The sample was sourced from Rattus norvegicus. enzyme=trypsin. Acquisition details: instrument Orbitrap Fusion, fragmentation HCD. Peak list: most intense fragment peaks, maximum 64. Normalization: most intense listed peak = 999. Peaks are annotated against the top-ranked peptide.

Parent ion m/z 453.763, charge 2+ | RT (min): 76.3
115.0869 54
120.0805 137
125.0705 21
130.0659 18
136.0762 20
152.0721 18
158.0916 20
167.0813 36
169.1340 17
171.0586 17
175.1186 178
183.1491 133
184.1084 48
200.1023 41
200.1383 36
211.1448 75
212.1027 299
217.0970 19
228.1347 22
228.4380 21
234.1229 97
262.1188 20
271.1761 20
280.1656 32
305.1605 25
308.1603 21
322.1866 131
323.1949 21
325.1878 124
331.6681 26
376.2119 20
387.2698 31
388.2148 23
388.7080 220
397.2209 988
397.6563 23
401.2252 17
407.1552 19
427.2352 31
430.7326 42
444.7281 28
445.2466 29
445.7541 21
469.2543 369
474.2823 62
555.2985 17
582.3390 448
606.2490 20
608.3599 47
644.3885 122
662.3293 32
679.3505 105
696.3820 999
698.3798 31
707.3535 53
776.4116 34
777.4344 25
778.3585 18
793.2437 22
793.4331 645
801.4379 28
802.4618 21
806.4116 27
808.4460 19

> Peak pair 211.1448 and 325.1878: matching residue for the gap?
The difference is 114.0430, which corresponds to asparagine (N), residue mass 114.0429.

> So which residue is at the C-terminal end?
Arginine (R).

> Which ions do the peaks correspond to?
Imm-F 120.0805 | y1-NH3 158.0916 | y1 175.1186 | a2 183.1491 | internal PN-CO 184.1084 | internal NL-CO 200.1383 | b2 211.1448 | internal PN 212.1027 | internal NL 228.1347 | y2-NH3 305.1605 | b3-NH3 308.1603 | y2 322.1866 | b3 325.1878 | y6-NH3++ 388.7080 | y6++ 397.2209 | p-NH3++ 445.2466 | y3 469.2543 | y4 582.3390 | y5-NH3 679.3505 | y5 696.3820 | y6-NH3 776.4116 | y6 793.4331

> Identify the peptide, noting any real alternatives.
LPNLFFR
P(correct): 0.99

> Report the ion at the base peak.
Peak m/z 696.3820 -> y5: the last 5 residues (NLFFR), charge 1+.

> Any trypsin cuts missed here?
None.

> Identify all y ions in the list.
y1, y2, y3, y4, y5 and y6.